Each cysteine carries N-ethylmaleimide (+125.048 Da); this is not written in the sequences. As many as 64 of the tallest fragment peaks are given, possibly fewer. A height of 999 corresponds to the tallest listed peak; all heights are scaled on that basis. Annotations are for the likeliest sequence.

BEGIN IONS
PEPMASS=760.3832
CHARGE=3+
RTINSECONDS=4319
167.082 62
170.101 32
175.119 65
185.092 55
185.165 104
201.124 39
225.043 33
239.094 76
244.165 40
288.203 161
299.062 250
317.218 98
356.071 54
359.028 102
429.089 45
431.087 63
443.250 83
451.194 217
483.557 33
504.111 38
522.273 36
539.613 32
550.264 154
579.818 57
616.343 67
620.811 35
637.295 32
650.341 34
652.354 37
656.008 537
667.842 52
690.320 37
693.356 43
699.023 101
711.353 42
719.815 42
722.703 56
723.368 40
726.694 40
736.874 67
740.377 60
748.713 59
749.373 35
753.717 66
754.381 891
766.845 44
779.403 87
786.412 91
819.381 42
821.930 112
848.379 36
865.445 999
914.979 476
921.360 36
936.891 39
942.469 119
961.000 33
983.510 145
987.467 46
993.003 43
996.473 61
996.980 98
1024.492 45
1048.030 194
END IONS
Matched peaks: 865.45 is y15 2+, 754.38 is precursor-H2O 3+, 656.01 is y17 3+, 914.98 is y16 2+, 451.19 is b4, 1048.03 is y18 2+, 288.20 is y2, 550.26 is b5, 983.51 is y17 2+, 821.93 is y14 2+, 699.02 is y18 3+, 996.98 is b18 2+ isotope, 786.41 is y13 2+, 736.87 is y12 2+, 175.12 is y1, 167.08 is b2-H2O, 996.47 is b18 2+, 579.82 is y9 2+, 722.70 is y19 3+, 185.09 is b2, 987.47 is b18-H2O 2+, 690.32 is b7-H2O, 637.30 is b6
Best match: (+42.01)-AAEHVSAVNAEEKQRAEELR (0.85)
Modifications: acetylation on the N-terminus | Chemical formula: C94H155N31O35 | Mass error: -1.1 ppm | Matched intensity: 67% | Cleavages seen: 11 of 19 | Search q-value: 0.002 | Organism: Drosophila melanogaster | Order not shown by the fragments: N9-E11, E12-E18

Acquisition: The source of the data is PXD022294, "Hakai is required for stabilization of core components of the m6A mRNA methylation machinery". This sample is of Drosophila melanogaster origin. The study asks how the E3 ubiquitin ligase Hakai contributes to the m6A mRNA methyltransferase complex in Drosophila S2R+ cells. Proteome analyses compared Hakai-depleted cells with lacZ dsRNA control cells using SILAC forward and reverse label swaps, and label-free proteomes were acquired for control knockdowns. Sample conditions: strain: S2R+; material: cells; genotype: control knockdown (lacZ dsRNA). Proteins were digested with trypsin. Spectra were recorded on Q Exactive Plus using HCD fragmentation.